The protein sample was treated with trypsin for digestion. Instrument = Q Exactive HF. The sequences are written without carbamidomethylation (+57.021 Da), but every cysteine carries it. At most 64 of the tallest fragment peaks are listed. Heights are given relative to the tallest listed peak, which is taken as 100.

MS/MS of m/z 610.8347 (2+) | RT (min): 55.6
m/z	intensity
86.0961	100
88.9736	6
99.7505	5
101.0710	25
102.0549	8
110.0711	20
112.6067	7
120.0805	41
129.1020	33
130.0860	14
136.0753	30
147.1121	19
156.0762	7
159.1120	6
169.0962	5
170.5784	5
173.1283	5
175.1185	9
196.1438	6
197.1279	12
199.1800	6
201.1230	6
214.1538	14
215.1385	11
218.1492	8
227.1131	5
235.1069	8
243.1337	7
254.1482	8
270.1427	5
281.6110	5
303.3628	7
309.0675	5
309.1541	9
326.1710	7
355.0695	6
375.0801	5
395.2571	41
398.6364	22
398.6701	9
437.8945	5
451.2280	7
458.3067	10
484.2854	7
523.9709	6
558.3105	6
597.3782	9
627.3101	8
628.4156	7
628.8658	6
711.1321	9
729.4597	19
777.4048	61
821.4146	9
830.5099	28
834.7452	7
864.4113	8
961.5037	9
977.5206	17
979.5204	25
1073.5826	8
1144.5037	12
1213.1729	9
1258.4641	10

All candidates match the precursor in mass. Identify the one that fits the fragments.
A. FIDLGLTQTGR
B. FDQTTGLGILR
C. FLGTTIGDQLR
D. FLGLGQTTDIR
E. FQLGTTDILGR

Option B.

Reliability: 99%
Explained peaks: 175.1185: y1 | 458.3067: y4 | 628.4156: y6 | 729.4597: y7 | 830.5099: y8 | 1073.5826: y10 | 235.1069: a2 | 86.0961: L/I immonium | 101.0710: Q immonium | 120.0805: F immonium